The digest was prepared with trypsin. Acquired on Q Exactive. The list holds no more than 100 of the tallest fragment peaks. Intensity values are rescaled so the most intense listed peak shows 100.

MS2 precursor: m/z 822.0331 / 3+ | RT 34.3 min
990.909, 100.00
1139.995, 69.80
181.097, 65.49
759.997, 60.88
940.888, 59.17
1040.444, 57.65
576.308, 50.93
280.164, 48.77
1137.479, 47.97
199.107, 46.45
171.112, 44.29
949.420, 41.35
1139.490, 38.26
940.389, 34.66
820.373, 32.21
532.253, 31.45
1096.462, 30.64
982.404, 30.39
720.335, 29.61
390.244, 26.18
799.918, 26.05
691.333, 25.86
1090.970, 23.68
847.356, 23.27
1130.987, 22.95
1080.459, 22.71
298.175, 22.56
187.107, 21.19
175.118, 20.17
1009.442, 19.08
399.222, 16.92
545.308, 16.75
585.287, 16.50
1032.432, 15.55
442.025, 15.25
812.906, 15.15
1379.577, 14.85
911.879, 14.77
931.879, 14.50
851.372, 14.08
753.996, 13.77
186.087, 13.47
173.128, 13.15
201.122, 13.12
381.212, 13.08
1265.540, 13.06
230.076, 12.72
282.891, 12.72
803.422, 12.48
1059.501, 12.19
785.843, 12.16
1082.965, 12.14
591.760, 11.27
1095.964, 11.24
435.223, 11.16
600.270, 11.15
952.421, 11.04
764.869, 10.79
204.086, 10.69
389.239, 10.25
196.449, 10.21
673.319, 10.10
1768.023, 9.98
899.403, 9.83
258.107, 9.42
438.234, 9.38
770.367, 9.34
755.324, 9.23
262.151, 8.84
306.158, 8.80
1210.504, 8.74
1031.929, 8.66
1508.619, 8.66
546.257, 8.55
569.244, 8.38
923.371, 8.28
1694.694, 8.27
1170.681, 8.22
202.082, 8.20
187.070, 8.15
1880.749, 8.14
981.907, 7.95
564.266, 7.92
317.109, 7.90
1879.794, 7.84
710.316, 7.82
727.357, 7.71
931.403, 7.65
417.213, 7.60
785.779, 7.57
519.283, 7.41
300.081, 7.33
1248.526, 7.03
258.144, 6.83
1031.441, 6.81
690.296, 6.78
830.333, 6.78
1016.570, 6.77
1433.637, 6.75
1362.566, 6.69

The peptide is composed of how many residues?
Residues: 23.

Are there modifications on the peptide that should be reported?
No, none to report.

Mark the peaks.
390.244 = y_3, 519.283 = y_4, 576.308 = y_5, 691.333 = y_6, 820.373 = y_7, 949.420 = y_8, 1080.459 = y_9, 1137.479 = y_10, 569.244 = y_10++, 1265.540 = y_11, 1379.577 = y_12, 690.296 = y_12++, 1508.619 = y_13, 847.356 = y_15++, 911.879 = y_16++, 940.389 = y_17++, 990.909 = y_18++, 1040.444 = y_19++, 1090.970 = y_20++, 1139.490 = y_21++, 759.997 = y_21+++, 187.107 = b_2, 673.319 = y_6-H2O, 931.403 = y_8-H2O, 1248.526 = y_11-NH3, 1362.566 = y_12-NH3, 931.879 = y_17-NH3++, 981.907 = y_18-H2O++, 982.404 = y_18-NH3++, 1031.441 = y_19-H2O++, 1031.929 = y_19-NH3++, 1130.987 = y_21-NH3++, 258.144 = VTG internal, 280.164 = VPT-H2O internal, 298.175 = VPT internal, 399.222 = PTVT internal, 585.287 = PTVTGE internal, 940.888 = y_17++ 13C, 1032.432 = y_19-NH3++ 13C, 1139.995 = y_21++ 13C

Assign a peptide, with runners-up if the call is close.
SVPTVTGEGQENQGMEEDGESRK (0.99)
Likely also present: NDSDNSGTMSTPEMR, 2+, precursor 821.33. Ions: 175.118 = y_1, 230.076 = b_2, 306.158 = y_2, 317.109 = b_3, 532.253 = y_4, 720.335 = y_6, 851.372 = y_7, 952.421 = y_8, 1009.442 = y_9